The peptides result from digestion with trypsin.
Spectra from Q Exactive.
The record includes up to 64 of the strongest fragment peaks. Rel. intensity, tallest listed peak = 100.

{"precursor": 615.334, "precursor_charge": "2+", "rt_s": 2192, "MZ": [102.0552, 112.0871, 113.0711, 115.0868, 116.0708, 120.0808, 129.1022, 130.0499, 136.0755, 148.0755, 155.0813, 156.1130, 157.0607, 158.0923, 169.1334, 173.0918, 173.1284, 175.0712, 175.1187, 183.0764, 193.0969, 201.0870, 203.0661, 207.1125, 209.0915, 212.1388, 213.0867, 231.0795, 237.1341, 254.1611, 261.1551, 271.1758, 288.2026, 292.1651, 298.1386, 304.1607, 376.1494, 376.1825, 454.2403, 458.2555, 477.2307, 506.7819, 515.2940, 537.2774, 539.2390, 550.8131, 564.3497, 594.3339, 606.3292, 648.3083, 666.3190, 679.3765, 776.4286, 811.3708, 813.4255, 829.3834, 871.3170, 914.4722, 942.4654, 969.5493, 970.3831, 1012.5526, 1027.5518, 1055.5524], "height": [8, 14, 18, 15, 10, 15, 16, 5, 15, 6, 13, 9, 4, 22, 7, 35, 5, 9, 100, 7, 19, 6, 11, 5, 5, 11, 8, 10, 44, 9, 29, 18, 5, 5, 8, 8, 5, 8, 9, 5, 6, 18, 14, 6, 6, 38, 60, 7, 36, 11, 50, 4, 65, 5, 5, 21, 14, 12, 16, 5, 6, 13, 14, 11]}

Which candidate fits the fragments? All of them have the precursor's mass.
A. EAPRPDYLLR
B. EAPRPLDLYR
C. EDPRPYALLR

Choose A, EAPRPDYLLR.

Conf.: 99%
Annotation: 102.0552 = a1, 112.0871 = immonium R-NH3, 136.0755 = immonium Y, 158.0923 = y1-NH3, 173.0918 = a2, 175.1187 = y1, 183.0764 = b2-H2O, 201.0870 = b2, 213.0867 = int(PD), 254.1611 = int(PR), 271.1758 = y2-NH3, 288.2026 = y2, 298.1386 = b3, 376.1494 = int(PDY), 454.2403 = b4, 458.2555 = y7-NH3++, 506.7819 = y8-NH3++, 515.2940 = y8++, 550.8131 = y9++, 564.3497 = y4, 606.3292 = parent-H2O++, 648.3083 = b6-H2O, 666.3190 = b6, 679.3765 = y5, 776.4286 = y6, 811.3708 = b7-H2O, 829.3834 = b7, 914.4722 = a8, 942.4654 = b8, 1012.5526 = y8-NH3, 1027.5518 = a9, 1055.5524 = b9